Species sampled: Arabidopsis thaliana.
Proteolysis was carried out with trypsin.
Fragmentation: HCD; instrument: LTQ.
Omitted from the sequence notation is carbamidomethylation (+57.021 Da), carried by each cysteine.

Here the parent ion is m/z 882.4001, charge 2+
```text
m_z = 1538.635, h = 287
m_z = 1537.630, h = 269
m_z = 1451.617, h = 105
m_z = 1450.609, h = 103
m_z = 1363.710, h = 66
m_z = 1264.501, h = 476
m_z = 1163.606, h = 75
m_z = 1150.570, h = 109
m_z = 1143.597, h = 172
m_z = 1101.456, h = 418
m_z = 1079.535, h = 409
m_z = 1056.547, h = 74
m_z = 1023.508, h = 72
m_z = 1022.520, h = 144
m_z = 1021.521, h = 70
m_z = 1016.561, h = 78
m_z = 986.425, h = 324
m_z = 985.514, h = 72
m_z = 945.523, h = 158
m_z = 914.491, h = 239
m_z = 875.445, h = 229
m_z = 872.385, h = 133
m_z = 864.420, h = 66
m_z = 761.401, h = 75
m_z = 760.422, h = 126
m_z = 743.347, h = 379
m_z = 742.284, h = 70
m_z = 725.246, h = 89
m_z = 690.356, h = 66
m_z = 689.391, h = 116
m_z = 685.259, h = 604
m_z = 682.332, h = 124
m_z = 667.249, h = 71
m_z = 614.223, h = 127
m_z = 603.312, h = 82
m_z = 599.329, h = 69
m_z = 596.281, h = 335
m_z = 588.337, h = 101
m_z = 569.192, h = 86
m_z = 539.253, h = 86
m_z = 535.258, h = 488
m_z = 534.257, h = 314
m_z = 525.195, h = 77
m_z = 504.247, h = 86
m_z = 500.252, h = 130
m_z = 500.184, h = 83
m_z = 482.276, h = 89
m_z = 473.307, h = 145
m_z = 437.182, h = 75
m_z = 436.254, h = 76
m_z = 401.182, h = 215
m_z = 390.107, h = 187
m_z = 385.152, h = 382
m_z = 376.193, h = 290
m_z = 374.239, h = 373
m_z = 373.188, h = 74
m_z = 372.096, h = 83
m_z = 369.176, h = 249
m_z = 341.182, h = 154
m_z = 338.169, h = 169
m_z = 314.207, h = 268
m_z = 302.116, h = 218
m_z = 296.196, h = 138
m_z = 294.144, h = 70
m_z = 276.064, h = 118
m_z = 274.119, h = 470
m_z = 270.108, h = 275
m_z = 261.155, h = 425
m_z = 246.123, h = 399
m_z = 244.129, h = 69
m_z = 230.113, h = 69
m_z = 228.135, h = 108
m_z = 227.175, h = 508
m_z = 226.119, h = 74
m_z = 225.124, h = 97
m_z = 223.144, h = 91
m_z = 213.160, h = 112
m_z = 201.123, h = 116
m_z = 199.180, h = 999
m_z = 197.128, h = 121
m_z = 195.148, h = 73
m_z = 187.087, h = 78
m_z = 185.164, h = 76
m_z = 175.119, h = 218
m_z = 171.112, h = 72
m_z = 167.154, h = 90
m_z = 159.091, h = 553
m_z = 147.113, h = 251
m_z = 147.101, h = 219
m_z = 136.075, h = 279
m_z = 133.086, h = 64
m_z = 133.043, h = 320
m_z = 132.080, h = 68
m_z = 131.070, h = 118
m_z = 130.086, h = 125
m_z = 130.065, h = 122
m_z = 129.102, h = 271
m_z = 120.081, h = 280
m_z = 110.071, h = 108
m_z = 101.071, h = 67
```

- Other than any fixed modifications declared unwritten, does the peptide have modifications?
  Yes, report cyclisation to pyroglutamate on the N-terminus.

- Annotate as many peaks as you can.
  y1 +K 147.113 | y2 +N 261.155 | y3 +L 374.239 | y4 +V 473.307 | y5 +D 588.337 | y7 +AT 760.422 | y8 +D 875.445 | y9 +F 1022.520 | y10 +G 1079.535 | y11 +A 1150.570 | b2 +(pyro)-QL 225.124 | b3 +C 385.152 | b4 +D 500.184 | b5 +N 614.223 | b6 +A 685.259 | b7 +G 742.284 | y1-18 129.102 | y1-17 130.086 | y2-17 244.129 | b6-18 667.249 | a2 197.128 | internal-CDN 390.107 | Q immonium 101.071 | F immonium 120.081 | C(cam) immonium 133.043

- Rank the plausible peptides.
  (pyro)-QLCDNAGFDATDVLNK
Match probability: 99%
Also possible: none

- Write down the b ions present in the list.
  b2, b3, b4, b5, b6 and b7.

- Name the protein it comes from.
  T-complex protein 1 subunit eta (CCT7, Q9SF16), residues 451 to 466.